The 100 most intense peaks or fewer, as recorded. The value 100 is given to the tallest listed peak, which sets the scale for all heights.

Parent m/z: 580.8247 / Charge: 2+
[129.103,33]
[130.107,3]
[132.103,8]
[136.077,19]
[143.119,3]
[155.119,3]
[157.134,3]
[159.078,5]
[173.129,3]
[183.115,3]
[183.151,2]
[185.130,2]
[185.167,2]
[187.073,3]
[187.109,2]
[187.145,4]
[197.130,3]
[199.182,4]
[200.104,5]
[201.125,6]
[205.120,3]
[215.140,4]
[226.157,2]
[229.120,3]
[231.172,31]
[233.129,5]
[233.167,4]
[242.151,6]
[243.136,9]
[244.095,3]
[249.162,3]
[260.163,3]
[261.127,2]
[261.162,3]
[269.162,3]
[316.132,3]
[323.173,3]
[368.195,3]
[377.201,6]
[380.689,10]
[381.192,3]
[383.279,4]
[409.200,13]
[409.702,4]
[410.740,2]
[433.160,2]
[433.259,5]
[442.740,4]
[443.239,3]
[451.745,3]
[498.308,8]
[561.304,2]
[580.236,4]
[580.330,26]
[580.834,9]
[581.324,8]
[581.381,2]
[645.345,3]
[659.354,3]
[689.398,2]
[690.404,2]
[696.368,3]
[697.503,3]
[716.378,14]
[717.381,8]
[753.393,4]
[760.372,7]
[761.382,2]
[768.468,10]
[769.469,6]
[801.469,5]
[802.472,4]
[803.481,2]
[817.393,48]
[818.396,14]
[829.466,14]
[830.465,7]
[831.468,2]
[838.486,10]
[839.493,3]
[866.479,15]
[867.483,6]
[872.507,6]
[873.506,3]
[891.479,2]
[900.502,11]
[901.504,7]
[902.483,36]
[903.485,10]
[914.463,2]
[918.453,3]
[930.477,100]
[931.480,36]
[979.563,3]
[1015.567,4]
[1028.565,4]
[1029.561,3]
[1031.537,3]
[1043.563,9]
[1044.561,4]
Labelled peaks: 231.172 -> y2; 383.279 -> b3; 498.308 -> b4; 645.345 -> b5; 323.173 -> b5^2; 760.372 -> b6; 380.689 -> b6^2; 817.393 -> b7; 409.200 -> b7^2; 930.477 -> b8; 1043.563 -> b9; 696.368 -> b6-64; 753.393 -> b7-64; 866.479 -> b8-64; 979.563 -> b9-64; 902.483 -> a8; 1015.567 -> a9; 381.192 -> b6^2 iso1; 409.702 -> b7^2 iso1; 761.382 -> b6 iso1; 818.396 -> b7 iso1; 867.483 -> b8-64 iso1; 903.485 -> a8 iso1; 931.480 -> b8 iso1; 1044.561 -> b9 iso1
Plausible peptides:
#1 RLLDM[Oxidation]DGIIV, 99%
Mods: oxidation on M5
Calculated monoisotopic mass: 1159.6271 Da
Mass error: +6.7 ppm
Explained intensity: 49%
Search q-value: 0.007
Protein's organism: Homo sapiens
Observed mass: 1159.635 Da

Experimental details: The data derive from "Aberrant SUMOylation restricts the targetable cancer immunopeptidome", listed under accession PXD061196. Taxonomy: Homo sapiens. Sample details: strain: Karpas-1106P; material: cells (cell line); health: primary mediastinal large B-cell lymphoma; extract: HLA class-I bound peptides (W6/32 immunopurification). The peptides under study were measured in the absence of a protease digestion step. Data were collected with HCD fragmentation on Q Exactive.